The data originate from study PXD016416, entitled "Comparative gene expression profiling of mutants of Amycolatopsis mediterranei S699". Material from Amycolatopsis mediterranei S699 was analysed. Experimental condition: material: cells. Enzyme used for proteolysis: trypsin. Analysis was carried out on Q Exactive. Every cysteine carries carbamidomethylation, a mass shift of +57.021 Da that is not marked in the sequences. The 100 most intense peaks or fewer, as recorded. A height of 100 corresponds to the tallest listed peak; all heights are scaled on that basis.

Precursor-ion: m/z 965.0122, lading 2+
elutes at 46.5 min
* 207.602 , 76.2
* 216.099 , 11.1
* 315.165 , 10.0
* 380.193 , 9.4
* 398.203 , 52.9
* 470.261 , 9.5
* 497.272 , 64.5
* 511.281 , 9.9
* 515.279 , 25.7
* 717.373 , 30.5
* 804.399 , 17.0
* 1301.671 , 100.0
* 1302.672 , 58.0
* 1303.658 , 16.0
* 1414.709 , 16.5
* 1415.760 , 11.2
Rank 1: SGAVTVIPVDSVSPLTGDSK (confidence 0.90)
Formula: C83H141N21O31; Intensity explained: 74%; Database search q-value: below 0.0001; Observed mass: 1928.010 Da; Residues the ladder does not order: S1-A3, T5-V6, P8-V12, P14-K20
Explained peaks: 717.373 y7; 804.399 y8; 1301.671 y13; 1414.709 y14; 216.099 b3; 315.165 b4; 515.279 b6; 398.203 b5-H2O; 497.272 b6-H2O; 1302.672 y13 M+1